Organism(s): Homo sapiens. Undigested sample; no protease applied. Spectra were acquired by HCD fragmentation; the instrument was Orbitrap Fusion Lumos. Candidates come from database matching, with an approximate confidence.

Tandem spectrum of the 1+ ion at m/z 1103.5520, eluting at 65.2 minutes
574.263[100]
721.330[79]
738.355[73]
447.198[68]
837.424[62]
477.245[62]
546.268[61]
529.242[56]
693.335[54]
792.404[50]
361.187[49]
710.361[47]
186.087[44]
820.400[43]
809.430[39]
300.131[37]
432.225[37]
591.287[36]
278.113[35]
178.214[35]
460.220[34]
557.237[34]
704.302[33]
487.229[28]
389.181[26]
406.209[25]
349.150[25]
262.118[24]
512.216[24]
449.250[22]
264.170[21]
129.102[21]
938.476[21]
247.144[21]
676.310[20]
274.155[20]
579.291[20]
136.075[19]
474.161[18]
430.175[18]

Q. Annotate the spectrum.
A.
* 136.075 = imm(Y)
* 264.170 = a2
* 300.131 = int NAN
* 349.150 = int YNA
* 361.187 = int NFV
* 406.209 = b3
* 432.225 = int ANFV
* 447.198 = int NANF
* 449.250 = a4
* 460.220 = b4-NH3
* 477.245 = b4
* 574.263 = b5-NH3
* 591.287 = b5
* 710.361 = a6
* 721.330 = b6-NH3
* 738.355 = b6
* 809.430 = a7
* 820.400 = b7-NH3
* 837.424 = b7
* 938.476 = b8

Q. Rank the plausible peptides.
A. KYNANFVTF
ID confidence: firm, 99%
Alternatives: none